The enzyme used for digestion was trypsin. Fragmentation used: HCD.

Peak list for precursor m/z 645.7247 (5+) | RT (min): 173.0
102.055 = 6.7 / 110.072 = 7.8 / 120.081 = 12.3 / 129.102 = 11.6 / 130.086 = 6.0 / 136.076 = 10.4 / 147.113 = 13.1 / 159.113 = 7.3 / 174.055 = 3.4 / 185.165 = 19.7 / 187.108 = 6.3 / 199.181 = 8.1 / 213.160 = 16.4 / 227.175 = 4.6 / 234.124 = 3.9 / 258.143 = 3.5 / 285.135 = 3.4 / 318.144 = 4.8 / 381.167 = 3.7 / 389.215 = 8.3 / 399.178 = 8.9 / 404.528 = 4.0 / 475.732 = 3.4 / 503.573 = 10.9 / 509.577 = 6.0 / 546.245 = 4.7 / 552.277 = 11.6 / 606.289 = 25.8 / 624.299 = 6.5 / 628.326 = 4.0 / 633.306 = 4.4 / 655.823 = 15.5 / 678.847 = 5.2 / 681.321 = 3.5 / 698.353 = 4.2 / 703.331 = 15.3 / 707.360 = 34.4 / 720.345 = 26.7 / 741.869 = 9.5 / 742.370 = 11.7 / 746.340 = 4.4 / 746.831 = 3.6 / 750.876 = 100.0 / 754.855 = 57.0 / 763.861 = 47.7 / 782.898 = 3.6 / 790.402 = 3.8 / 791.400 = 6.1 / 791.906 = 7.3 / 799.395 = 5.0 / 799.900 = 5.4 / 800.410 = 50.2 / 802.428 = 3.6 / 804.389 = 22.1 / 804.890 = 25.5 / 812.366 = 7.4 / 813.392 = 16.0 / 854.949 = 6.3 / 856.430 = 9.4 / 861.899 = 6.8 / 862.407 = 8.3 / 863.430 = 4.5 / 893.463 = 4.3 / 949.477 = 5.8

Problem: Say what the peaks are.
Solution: 147.113 -> y1 +K; 389.215 -> y4 +GGQ; 552.277 -> y5 +Y; 681.321 -> y6 +E; 628.326 -> y11++; 678.847 -> y12++ +T; 707.360 -> y13++ +G; 750.876 -> y14++ +S; 800.410 -> y15++ +V; 893.463 -> y17++ +SV; 399.178 -> b3 +NFH; 546.245 -> b4 +F; 606.289 -> b10++; 404.528 -> b10+++; 655.823 -> b11++ +V; 720.345 -> b12++ +E; 763.861 -> b13++ +S; 509.577 -> b13+++; 813.392 -> b14++ +V; 129.102 -> y1-H2O; 130.086 -> y1-NH3; 258.143 -> y2-NH3; 698.353 -> y13-H2O++; 741.869 -> y14-H2O++; 791.400 -> y15-H2O++; 949.477 -> y18-NH3++; 381.167 -> b3-H2O; 754.855 -> b13-H2O++; 804.389 -> b14-H2O++; 234.124 -> a2; 159.113 -> SV-CO internal; 187.108 -> SV internal; 285.135 -> FH internal; 102.055 -> E immonium; 110.072 -> H immonium; 120.081 -> F immonium; 136.076 -> Y immonium; 742.370 -> y14-H2O++ iso1; 791.906 -> y15-H2O++ iso1; 804.890 -> b14-H2O++ iso1

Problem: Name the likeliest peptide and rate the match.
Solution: NFHFVHRSADVESVVSGTLRSAFEYGGQK
ID confidence: secure

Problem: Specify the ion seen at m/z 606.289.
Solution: m/z 606.289, ion b10++, the first 10 residues (NFHFVHRSAD), charge 2+.

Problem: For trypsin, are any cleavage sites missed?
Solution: 2; cleavage was missed after R7 and R20.

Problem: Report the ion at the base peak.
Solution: Identity of m/z 750.876: y14++ - the last 14 residues (SGTLRSAFEYGGQK), charge 2+.

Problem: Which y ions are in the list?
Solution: y1, y4, y5, y6, y11, y12, y13, y14, y15 and y17.